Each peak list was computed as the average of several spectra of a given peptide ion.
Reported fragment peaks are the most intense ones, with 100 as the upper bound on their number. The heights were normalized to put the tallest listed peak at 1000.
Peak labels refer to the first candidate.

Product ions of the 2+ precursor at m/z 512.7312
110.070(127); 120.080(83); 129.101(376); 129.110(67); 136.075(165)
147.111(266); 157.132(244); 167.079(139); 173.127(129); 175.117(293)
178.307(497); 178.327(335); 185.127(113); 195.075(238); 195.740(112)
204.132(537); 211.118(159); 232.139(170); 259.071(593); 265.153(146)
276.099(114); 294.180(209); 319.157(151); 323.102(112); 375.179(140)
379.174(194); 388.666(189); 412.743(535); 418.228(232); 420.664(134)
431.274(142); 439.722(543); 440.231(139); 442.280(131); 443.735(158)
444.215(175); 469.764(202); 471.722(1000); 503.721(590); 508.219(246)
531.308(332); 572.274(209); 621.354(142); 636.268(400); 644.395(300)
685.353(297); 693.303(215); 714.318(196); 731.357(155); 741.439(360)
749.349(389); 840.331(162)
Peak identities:
ion	m/z
y1	175.12
y2	232.14
y3	379.17
y4	508.22
y5	636.27
y6	749.35
y6²⁺	375.18
b2	276.10
y4-CH4SO	444.22
y5-CH4SO	572.27
y6-CH4SO	685.35
y6-H2O	731.36
b2-NH3	259.07
parent-H2O²⁺	503.72
imm R	129.11
Possible identities: {"QM[Oxidation]LQEM[Oxidation]GR": "99%"}
Modifications: oxidation on M2 and oxidation on M6 | Elemental formula: C39H69N13O15S2 | Calculated mass: 1023.4478 Da | Bond coverage: 6 of 7 | Protein: RNA polymerase sigma factor RpoD (rpoD, P00579) | Order not shown by the fragments: Q1-M2

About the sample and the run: The sample was obtained from Escherichia coli. MS2 fragmentation method: HCD.